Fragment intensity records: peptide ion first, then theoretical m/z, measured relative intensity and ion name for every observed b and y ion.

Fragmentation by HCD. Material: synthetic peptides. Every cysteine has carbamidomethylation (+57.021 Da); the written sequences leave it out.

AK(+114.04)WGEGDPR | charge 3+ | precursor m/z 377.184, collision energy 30
136.589 -> I=1 y2++;
175.119 -> I=10 y1;
250.634 -> I=1 b3++;
272.172 -> I=100 y2;
314.182 -> I=3 b2;
444.220 -> I=6 y4;
500.262 -> I=3 b3;
557.283 -> I=2 b4;
573.263 -> I=3 y5;
630.284 -> I=7 y6;
816.363 -> I=2 y7

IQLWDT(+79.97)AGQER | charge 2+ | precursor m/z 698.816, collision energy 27
175.119 -> I=6 y1;
242.150 -> I=100 b2;
304.162 -> I=4 y2;
355.234 -> I=34 b3;
489.242 -> I=21 y4;
521.703 -> I=5 y8++;
541.313 -> I=5 b4;
560.279 -> I=20 y5;
578.245 -> I=16 y9++;
642.274 -> I=10 y10++;
741.293 -> I=7 y6;
856.320 -> I=33 y7;
1042.399 -> I=59 y8;
1155.483 -> I=84 y9

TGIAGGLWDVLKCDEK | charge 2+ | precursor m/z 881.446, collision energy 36
147.113 -> I=37 y1;
159.076 -> I=30 b2;
272.160 -> I=81 b3;
276.155 -> I=34 y2;
391.182 -> I=19 y3;
457.241 -> I=29 b6;
551.213 -> I=99 y4;
570.325 -> I=7 b7;
596.787 -> I=13 y9++;
679.308 -> I=100 y5;
710.350 -> I=6 y12++;
745.869 -> I=8 y13++;
792.392 -> I=87 y6;
802.411 -> I=5 y14++;
891.460 -> I=45 y7;
970.499 -> I=5 b10;
1006.487 -> I=62 y8;
1192.567 -> I=68 y9;
1305.651 -> I=5 y10;
1362.672 -> I=18 y11;
1419.694 -> I=24 y12;
1490.731 -> I=21 y13

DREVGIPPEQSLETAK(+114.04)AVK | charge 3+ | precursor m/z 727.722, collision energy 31
147.113 -> I=7 y1;
246.181 -> I=2 y2;
317.218 -> I=4 y3;
384.206 -> I=4 b7++;
500.246 -> I=2 b4;
557.268 -> I=10 b5;
559.356 -> I=6 y4;
561.283 -> I=1 b10++;
604.799 -> I=2 b11++;
630.393 -> I=6 y5;
670.352 -> I=100 b6;
707.880 -> I=3 y12++;
731.441 -> I=14 y6;
756.407 -> I=45 y13++;
767.405 -> I=4 b7;
860.484 -> I=21 y7;
973.568 -> I=9 y8;
993.500 -> I=10 b9;
1060.600 -> I=13 y9;
1121.559 -> I=2 b10;
1188.658 -> I=4 y10;
1208.591 -> I=2 b11;
1317.701 -> I=2 y11;
1414.754 -> I=4 y12

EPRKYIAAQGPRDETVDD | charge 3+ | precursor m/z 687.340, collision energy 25
134.045 -> I=21 y1;
249.072 -> I=93 y2;
348.140 -> I=6 y3;
429.745 -> I=2 b7++;
449.188 -> I=1 y4;
465.264 -> I=3 b8++;
502.220 -> I=1 y9++;
529.293 -> I=5 b9++;
557.804 -> I=3 b10++;
684.381 -> I=1 b12++;
741.894 -> I=8 b13++;
787.446 -> I=2 b6;
806.416 -> I=9 b14++;
856.939 -> I=40 b15++;
858.483 -> I=2 b7;
906.474 -> I=100 b16++;
929.520 -> I=2 b8;
946.411 -> I=4 y8;
963.987 -> I=23 b17++;
1003.433 -> I=9 y9;
1131.491 -> I=3 y10;
1202.528 -> I=3 y11

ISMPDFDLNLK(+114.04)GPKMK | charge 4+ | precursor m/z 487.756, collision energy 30
147.113 -> I=17 y1;
201.123 -> I=48 b2;
278.153 -> I=17 y2;
280.665 -> I=6 y5++;
332.164 -> I=9 b3;
381.562 -> I=3 y9+++;
401.734 -> I=13 y6++;
406.248 -> I=2 y3;
429.217 -> I=3 b4;
458.276 -> I=23 y7++;
468.927 -> I=2 y11+++;
503.301 -> I=17 y4;
515.297 -> I=57 y8++;
539.620 -> I=94 y13+++;
544.244 -> I=21 b5;
560.323 -> I=70 y5;
571.839 -> I=49 y9++;
583.301 -> I=6 y14+++;
629.353 -> I=43 y10++;
702.887 -> I=36 y11++;
760.401 -> I=34 y12++;
802.460 -> I=35 y6;
806.339 -> I=10 b7;
808.927 -> I=100 y13++;
915.544 -> I=12 y7;
1029.587 -> I=11 y8;
1142.671 -> I=3 y9;
1257.698 -> I=4 y10

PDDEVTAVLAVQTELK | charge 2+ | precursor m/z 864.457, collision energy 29
147.113 -> I=10 y1;
213.087 -> I=23 b2;
260.197 -> I=9 y2;
328.114 -> I=48 b3;
389.239 -> I=6 y3;
457.157 -> I=97 b4;
490.287 -> I=20 y4;
556.225 -> I=63 b5;
618.346 -> I=22 y5;
657.273 -> I=22 b6;
717.414 -> I=28 y6;
728.310 -> I=52 b7;
788.451 -> I=57 y7;
827.378 -> I=36 b8;
901.535 -> I=87 y8;
940.462 -> I=9 b9;
1000.604 -> I=69 y9;
1011.499 -> I=17 b10;
1071.641 -> I=56 y10;
1172.688 -> I=100 y11;
1271.757 -> I=14 y12